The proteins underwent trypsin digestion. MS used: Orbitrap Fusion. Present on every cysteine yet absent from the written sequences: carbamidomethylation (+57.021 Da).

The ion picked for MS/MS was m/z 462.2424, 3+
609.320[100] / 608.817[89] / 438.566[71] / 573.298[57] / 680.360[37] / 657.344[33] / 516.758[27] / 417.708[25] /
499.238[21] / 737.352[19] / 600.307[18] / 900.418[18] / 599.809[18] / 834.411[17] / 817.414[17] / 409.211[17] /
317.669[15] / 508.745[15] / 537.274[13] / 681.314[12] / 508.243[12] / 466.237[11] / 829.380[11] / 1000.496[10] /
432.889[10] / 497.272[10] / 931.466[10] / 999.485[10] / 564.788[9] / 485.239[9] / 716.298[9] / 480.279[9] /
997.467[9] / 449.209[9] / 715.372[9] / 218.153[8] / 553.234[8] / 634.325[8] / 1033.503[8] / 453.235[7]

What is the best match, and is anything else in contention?
APALTNHAEYVAK
Estimated probability: 0.99

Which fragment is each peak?
y2 = 218.15, y7²⁺ = 409.21, y12³⁺ = 438.57, b9²⁺ = 453.24, y8²⁺ = 466.24, y4 = 480.28, internal PALTN = 497.27, y9-NH3²⁺ = 508.24, y9-NH3²⁺+i = 508.75, y9²⁺ = 516.76, y10-NH3²⁺ = 564.79, y10²⁺ = 573.30, y11-H2O²⁺ = 599.81, y11-NH3²⁺ = 600.31, y11²⁺ = 608.82, y5 = 609.32, internal PALTNH = 634.33, y12²⁺ = 657.34, y6 = 680.36, y7 = 817.41, y8 = 931.47